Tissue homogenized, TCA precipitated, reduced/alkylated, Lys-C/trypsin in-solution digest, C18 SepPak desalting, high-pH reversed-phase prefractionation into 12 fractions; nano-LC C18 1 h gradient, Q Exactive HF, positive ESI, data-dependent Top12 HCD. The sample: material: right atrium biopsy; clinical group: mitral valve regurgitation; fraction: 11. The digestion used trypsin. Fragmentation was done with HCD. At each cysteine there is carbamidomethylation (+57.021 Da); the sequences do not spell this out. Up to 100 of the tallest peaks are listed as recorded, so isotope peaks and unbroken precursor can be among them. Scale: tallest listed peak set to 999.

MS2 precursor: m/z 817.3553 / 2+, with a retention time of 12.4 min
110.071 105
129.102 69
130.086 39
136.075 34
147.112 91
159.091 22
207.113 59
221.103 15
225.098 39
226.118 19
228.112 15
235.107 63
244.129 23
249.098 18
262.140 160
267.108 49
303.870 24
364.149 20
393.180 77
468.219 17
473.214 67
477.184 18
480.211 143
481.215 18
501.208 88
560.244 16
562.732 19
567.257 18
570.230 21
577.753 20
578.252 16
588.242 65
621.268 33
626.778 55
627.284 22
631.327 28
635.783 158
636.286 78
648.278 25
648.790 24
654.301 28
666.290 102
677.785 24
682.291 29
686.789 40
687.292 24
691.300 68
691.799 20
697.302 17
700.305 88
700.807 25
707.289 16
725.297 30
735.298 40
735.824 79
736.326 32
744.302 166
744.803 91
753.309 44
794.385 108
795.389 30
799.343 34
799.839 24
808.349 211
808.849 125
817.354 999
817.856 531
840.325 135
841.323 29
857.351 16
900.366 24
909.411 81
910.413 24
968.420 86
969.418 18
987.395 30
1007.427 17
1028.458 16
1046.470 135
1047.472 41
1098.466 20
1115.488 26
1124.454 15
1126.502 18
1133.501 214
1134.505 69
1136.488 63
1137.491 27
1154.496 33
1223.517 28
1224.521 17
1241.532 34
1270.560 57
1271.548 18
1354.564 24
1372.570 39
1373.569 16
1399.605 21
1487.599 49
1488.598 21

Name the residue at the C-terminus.
It is lysine (K).

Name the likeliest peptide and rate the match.
YAEHSHDKWSMDK [0.99]

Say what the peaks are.
147.112 is y1 | 262.140 is y2 | 393.180 is y3 | 480.211 is y4 | 666.290 is y5 | 794.385 is y6 | 909.411 is y7 | 1046.470 is y8 | 1133.501 is y9 | 567.257 is y9++ | 1270.560 is y10 | 635.783 is y10++ | 1399.605 is y11 | 700.305 is y11++ | 735.824 is y12++ | 235.107 is b2 | 364.149 is b3 | 501.208 is b4 | 588.242 is b5 | 725.297 is b6 | 840.325 is b7 | 968.420 is b8 | 1154.496 is b9 | 577.753 is b9++ | 1241.532 is b10 | 621.268 is b10++ | 1372.570 is b11 | 686.789 is b11++ | 1487.599 is b12 | 744.302 is b12++ | 129.102 is y1-H2O | 130.086 is y1-NH3 | 244.129 is y2-H2O | 648.278 is y5-H2O | 1028.458 is y8-H2O | 1115.488 is y9-H2O | 626.778 is y10-H2O++ | 691.300 is y11-H2O++ | 570.230 is b5-H2O | 707.289 is b6-H2O | 1136.488 is b9-H2O | 1223.517 is b10-H2O | 1354.564 is b11-H2O | 677.785 is b11-H2O++ | 735.298 is b12-H2O++ | 207.113 is a2 | 473.214 is a4 | 560.244 is a5 | 697.302 is a6 | 1126.502 is a9 | 808.349 is p-H2O++ | 817.354 is p++ | 225.098 is internal-HS | 249.098 is internal-EH-H2O | 267.108 is internal-EH | 468.219 is internal-SHDK | 477.184 is internal-HSHD | 110.071 is imm H | 136.075 is imm Y | 159.091 is imm W | 481.215 is y4 isotope | 578.252 is b9++ isotope | 627.284 is y10-H2O++ isotope | 636.286 is y10++ isotope | 687.292 is b11++ isotope | 691.799 is y11-H2O++ isotope | 700.807 is y11++ isotope | 736.326 is y12++ isotope | 744.803 is b12++ isotope | 795.389 is y6 isotope | 808.849 is p-H2O++ isotope | 817.856 is p++ isotope | 841.323 is b7 isotope | 910.413 is y7 isotope | 969.418 is b8 isotope | 1047.472 is y8 isotope | 1134.505 is y9 isotope | 1137.491 is b9-H2O isotope | 1224.521 is b10-H2O isotope | 1373.569 is b11 isotope | 1488.598 is b12 isotope

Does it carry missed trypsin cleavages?
After K8; 1 in total.

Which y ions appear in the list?
y1, y2, y3, y4, y5, y6, y7, y8, y9, y10, y11 and y12.

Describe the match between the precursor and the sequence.
Since the calculated m/z is 817.3568, the error works out to -1.9 ppm.

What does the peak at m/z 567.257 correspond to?
Assignment for m/z 567.257: y9++, i.e. the last 9 residues (SHDKWSMDK), charge 2+.